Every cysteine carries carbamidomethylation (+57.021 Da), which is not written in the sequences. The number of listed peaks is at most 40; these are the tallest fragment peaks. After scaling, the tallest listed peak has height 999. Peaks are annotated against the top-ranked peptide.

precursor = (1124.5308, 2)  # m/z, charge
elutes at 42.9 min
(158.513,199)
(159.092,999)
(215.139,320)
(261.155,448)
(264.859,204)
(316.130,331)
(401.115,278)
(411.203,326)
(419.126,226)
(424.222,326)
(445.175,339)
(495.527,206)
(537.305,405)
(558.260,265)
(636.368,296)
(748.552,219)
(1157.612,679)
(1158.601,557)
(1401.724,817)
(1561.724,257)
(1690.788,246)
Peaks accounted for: 159.09 (immonium W); 215.14 (a2); 261.16 (y2); 316.13 (internal-WE); 401.12 (internal-EEC-H2O); 411.20 (b3-H2O); 419.13 (internal-EEC); 424.22 (y3); 445.18 (internal-WEE); 537.31 (y4); 558.26 (b4); 636.37 (y5); 1157.61 (y9); 1401.72 (y11); 1561.72 (y12); 1690.79 (y13)
Sequences that fit:
1) EIWEECPFPFNYVIYNK, very strong, 99%
PTMs: only the fixed ones
Formula: C108H146N22O29S
Calculated mass: 2247.0347 Da
Bond coverage: 8 of 16
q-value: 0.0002
Measured neutral mass: 2247.047 Da
Order taken from the database: E1-E4, P7-F8, P9-Y12, N16-K17

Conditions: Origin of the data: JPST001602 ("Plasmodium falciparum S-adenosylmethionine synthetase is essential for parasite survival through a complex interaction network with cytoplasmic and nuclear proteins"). Digestion of the proteins employed trypsin. Fragmentation mode: HCD.